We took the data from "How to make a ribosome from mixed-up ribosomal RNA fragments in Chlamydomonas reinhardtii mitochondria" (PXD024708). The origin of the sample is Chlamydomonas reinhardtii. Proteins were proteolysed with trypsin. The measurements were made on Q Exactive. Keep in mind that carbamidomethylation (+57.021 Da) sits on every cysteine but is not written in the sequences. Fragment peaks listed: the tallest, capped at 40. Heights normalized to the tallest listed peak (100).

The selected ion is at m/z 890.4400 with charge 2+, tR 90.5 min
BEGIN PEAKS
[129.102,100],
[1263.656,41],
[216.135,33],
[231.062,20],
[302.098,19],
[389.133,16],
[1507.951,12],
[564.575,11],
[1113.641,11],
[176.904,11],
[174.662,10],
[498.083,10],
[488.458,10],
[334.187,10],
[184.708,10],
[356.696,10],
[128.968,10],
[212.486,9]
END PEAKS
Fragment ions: y11+ 1263.656, b2+ +DD 231.062, b3+ +A 302.098, b4+ +S 389.133, y1-H2O+ 129.102, internal PVH 334.187
Hits:
  DDASKPVHLTAFMGYK - 90%
Modified residues: none
Chemical formula: C80H122N20O24S
Precursor error: -0.4 ppm
Explained intensity: 58%
Observed mass: 1778.865 Da
Residues whose order the peaks leave open: P6-K16